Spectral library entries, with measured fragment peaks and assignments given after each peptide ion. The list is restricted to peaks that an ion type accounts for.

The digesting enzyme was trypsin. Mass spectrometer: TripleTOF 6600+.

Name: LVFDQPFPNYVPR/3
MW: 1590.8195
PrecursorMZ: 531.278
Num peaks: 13
120.081 12 F immonium
185.164 28 a2
213.158 24 b2
255.149 8 y2-NH3
272.171 16 y2
371.241 12 y3
391.161 21 internal-FDQ
534.300 20 y4
603.316 48 b5
648.344 13 y5
700.370 20 b6
745.401 100 y6
989.528 12 y8
Estimated confidence: almost certain

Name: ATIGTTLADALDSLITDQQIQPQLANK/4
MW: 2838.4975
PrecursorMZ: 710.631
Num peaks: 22
173.093 7 b2
217.081 5 internal-TD
261.156 8 y2
300.155 7 internal-LAD
332.193 11 y3
372.155 8 internal-DQQ
445.281 12 y4
473.199 7 internal-TDQQ
670.390 100 y6
781.417 15 y7-NH3
798.446 26 y7
844.436 13 b9
897.474 15 b10-H2O
911.537 12 y8
915.463 5 b10
1010.551 10 b11-H2O
1125.580 10 b12-H2O
1143.592 8 b12
1212.629 10 b13-H2O
1282.692 5 y11
1343.711 3 b14
1383.738 8 y12
Estimated confidence: almost certain

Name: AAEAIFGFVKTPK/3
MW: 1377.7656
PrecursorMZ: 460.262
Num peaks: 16
102.056 21 E immonium
115.085 53 a2
120.081 21 F immonium
143.080 66 b2
173.092 11 internal-AE-CO
201.085 29 internal-AE
272.126 21 b3
345.215 11 y3
719.438 8 y6
776.469 65 y7
923.533 100 y8
1036.608 7 y9
1107.655 64 y10
1218.685 3 y11-H2O
1236.710 85 y11
1307.734 22 y12
Estimated confidence: almost certain